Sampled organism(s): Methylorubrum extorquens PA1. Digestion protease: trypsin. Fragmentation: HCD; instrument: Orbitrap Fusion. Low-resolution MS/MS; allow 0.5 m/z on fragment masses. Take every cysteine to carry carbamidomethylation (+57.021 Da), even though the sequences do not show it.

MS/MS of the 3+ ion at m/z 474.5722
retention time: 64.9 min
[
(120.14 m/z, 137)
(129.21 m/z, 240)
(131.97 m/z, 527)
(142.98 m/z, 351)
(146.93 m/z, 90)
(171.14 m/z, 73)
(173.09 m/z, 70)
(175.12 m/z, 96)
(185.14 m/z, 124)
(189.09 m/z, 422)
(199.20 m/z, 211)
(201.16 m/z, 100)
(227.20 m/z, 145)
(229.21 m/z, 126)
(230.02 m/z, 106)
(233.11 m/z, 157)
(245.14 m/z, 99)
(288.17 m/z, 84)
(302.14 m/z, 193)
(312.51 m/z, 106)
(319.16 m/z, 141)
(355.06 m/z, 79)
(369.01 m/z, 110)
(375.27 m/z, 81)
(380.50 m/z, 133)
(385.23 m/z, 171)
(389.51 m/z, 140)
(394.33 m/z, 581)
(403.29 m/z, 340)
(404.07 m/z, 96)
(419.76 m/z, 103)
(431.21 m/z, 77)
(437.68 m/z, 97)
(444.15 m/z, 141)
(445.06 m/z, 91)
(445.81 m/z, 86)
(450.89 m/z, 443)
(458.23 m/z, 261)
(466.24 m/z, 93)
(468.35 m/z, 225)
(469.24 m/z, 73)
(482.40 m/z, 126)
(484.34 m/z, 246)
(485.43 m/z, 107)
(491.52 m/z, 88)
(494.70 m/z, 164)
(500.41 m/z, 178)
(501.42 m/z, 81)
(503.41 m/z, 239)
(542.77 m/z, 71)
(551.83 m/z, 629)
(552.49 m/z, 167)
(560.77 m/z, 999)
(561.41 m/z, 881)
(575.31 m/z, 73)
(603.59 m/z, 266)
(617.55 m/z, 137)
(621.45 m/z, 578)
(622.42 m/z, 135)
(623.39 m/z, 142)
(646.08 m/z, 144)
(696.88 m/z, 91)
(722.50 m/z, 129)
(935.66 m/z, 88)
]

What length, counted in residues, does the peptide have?
It has 13 residues.

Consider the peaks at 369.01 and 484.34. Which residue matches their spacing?
The peaks are 115.33 apart, matching aspartate (D) with residue mass 115.03.

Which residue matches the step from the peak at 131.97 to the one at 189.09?
The interval measures 57.12 and matches glycine (G), residue mass 57.02.

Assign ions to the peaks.
- 131.97: y1+ +L
- 189.09: y2+ +G
- 302.14: y3+ +L
- 369.01: b3+ +RPD
- 185.14: b3++
- 484.34: b4+ +D
- 621.45: b5+ +H
- 403.29: b7++ +PS
- 503.41: b9++ +LS
- 560.77: b10++ +D
- 646.08: b12++ +LG
- 431.21: b12+++
- 171.14: y2-H2O+
- 466.24: b4-H2O+
- 394.33: b7-H2O++
- 450.89: b8-H2O++
- 551.83: b10-H2O++
- 617.55: b11++ or y6+
- 485.43: b4+ M+1
- 622.42: b5+ M+1

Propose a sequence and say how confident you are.
RPDDHPSLSDLGL, 0.99

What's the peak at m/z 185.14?
Peak m/z 185.14 -> b3++: the first 3 residues (RPD), charge 2+.

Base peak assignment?
m/z 560.77 represents b10++, namely the first 10 residues (RPDDHPSLSD), charge 2+.